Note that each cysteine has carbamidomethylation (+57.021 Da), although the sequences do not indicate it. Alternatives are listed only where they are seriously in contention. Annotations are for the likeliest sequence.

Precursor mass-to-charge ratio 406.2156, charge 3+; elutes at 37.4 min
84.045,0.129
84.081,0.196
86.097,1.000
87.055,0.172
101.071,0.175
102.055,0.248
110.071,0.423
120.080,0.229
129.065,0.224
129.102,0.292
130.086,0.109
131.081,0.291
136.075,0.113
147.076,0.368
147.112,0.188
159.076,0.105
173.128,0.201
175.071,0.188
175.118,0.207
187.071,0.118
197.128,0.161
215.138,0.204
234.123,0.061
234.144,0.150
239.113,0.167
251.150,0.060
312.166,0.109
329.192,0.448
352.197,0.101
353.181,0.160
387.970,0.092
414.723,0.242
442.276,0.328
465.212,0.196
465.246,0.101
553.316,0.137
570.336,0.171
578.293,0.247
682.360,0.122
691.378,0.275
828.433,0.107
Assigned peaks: 84.081: Imm-K-17 | 86.097: Imm-L/I | 110.071: Imm-H | 129.102: y1-18 | 130.086: y1-17 | 131.081: int. AS-28 | 147.076: a2 | 147.112: y1 | 159.076: int. AS | 175.071: b2 | 197.128: int. IT-18 | 215.138: int. IT | 234.144: y2 | 239.113: int. TH | 251.150: int. HL | 352.197: int. ITH | 414.723: y7^2 | 465.212: y4 | 465.246: y8^2 | 578.293: y5 | 691.378: y6 | 828.433: y7
Candidate peptides:
  SSITHLLCASK, 99%
Theoretical neutral mass: 1215.6282 Da | Precursor error: -2.6 ppm | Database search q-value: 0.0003 | From protein: Sodium-coupled neutral amino acid symporter 2 (SLC38A2, A2VE31) | Position in protein: 396-406 | Organism: Bos taurus | Precursor neutral mass: 1215.625 Da

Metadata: The sample originates from Bos taurus. Recorded for this sample: strain: TBL20 (BL20 infected with Theileria annulata Hissar); material: extracellular vesicles from culture supernatant; treatment: Theileria annulata infection; time: 12 hours conditioning; medium: RPMI with 20% EV-depleted fetal calf serum; extract: ultracentrifugation EV pellet, tryptic digest. The proteins underwent trypsin digestion. Tandem mass spectra were obtained on Q Exactive.